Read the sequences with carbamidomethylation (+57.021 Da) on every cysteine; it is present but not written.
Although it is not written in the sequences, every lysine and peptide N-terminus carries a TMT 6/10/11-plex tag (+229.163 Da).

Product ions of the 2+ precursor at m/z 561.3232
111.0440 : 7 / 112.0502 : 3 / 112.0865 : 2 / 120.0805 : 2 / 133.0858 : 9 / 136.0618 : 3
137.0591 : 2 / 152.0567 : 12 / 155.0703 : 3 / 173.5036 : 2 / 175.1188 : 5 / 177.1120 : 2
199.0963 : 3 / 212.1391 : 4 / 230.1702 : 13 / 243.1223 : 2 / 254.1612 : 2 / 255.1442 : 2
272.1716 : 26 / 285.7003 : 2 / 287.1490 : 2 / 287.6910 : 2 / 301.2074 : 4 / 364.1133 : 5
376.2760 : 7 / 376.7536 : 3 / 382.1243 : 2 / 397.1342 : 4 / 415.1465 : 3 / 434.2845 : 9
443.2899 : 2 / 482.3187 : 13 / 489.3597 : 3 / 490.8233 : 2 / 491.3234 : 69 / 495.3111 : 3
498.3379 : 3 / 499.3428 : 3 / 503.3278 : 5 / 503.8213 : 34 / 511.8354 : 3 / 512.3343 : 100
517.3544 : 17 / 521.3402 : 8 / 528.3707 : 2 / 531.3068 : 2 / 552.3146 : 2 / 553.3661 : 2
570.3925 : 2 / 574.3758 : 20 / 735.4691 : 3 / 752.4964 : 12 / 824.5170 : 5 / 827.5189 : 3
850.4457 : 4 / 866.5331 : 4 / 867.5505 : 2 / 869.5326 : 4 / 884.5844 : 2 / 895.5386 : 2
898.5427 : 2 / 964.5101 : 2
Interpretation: AIRIS[Phospho]PR
Estimated confidence: very likely
Modifications: phosphorylation on S5; Calculated monoisotopic mass: 1120.6321 Da; Neutral mass: 1120.632 Da; Residues the ladder does not order: I2-R3, I4-S5
Assigned peaks: 175.1188 is y1, 272.1716 is y2, 301.2074 is b1, 570.3925 is b3, 254.1612 is y2-18, 255.1442 is y2-17, 553.3661 is b3-17, 752.4964 is b5-98, 376.7536 is b5-98(2+), 512.3343 is prec-98(2+), 552.3146 is prec-18(2+), 112.0865 is imm R-17, 230.1702 is whole tag

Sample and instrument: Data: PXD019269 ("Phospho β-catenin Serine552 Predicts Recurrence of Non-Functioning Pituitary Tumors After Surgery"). Source species: Homo sapiens. The protease used was trypsin. Mass spectrometer LTQ Orbitrap, fragmentation HCD.